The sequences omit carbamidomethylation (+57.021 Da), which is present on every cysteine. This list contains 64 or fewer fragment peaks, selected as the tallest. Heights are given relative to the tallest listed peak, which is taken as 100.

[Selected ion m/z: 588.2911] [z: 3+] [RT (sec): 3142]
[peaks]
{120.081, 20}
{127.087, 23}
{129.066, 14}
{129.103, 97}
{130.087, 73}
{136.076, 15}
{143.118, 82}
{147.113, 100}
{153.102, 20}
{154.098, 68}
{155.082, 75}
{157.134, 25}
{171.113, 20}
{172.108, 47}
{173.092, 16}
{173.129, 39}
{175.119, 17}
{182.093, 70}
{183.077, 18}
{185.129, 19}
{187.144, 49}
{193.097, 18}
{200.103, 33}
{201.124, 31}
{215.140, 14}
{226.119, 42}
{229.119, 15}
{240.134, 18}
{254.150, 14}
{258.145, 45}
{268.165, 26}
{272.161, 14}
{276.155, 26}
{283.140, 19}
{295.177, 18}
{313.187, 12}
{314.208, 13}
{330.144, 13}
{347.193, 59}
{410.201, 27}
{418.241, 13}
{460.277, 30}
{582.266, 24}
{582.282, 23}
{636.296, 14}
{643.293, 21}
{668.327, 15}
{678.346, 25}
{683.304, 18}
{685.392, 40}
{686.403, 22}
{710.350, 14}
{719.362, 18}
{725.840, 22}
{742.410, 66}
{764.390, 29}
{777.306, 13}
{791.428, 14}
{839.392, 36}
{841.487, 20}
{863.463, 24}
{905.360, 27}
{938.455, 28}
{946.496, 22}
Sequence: QAIDGDTAQVGPQIAEK with a sodium ion in place of a proton (+21.982 Da); the site is not settled [good]
Fragment annotation:
internal GP-CO	127.087
y1-H2O	129.103
y1-NH3	130.087
y1	147.113
internal GP	155.082
internal AI-CO	157.134
a2	172.108
internal TA	173.092
b2-H2O	182.093
b2-NH3	183.077
internal AI	185.129
b2	200.103
internal ID-CO	201.124
internal PQ	226.119
internal ID	229.119
internal VGP	254.150
y2-H2O	258.145
y2	276.155
internal GPQ	283.140
b3-H2O	295.177
b3	313.187
y3	347.193
b4-H2O	410.201
y4	460.277
p-H2O³⁺	582.282
y13²⁺	668.327
y6	685.392
y14²⁺	725.840
y7	742.410
b8-NH3	777.306
b9-NH3	905.360

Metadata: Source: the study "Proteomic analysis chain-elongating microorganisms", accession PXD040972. Experimental condition: organism: Clostridium kluyveri-dominated enrichment culture; material: cell pellet; medium: mineral medium. Enzyme: trypsin. Tandem mass spectra were obtained on Q Exactive by means of HCD fragmentation.